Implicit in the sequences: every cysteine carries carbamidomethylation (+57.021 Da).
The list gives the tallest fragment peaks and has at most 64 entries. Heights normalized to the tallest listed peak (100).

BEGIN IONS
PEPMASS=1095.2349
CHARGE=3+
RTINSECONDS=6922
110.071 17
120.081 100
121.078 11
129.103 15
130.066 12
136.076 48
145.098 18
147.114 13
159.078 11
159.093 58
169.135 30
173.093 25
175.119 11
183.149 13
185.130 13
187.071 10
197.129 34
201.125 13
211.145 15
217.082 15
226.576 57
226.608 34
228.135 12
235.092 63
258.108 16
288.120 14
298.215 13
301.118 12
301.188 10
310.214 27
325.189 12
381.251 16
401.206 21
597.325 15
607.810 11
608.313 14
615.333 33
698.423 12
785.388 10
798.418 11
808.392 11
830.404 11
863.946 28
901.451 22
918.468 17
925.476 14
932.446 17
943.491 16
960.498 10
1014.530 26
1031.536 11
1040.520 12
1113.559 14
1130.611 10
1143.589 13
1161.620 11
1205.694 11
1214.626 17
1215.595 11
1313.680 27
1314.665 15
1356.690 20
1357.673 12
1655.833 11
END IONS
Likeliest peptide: EGAITGGPAFIEAVGENILDATVSENLPVLATD - 0.90
Precursor mass error: +9.8 ppm
Matched intensity: 39%
Cleavages seen: 9 of 32
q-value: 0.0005
Protein match: UPF0603 protein At1g54780, chloroplastic (At1g54780, Q9ZVL6)
Organism: Arabidopsis thaliana
Termini: one end was not made by the enzyme
Identified fragments:
120.081 → F immonium
235.092 → y(2)
615.333 → y(6)
310.214 → LPV internal
1313.680 → b(14)
1014.530 → b(11)
901.451 → b(10)
401.206 → y(4)-H2O
1214.626 → b(13)
381.251 → PVLA internal
258.108 → b(3)
597.325 → y(6)-H2O
217.082 → y(2)-H2O
288.120 → y(3)-H2O
1143.589 → b(12)
1040.520 → y(10)-H2O
301.118 → GEN internal
228.135 → AVG internal
325.189 → NLP internal
159.078 → a(2)
187.071 → b(2)

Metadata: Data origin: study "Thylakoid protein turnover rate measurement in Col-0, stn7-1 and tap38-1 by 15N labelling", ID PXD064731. Organism: Arabidopsis thaliana. The peptides result from digestion with trypsin. Instrument: Orbitrap Exploris 240, HCD.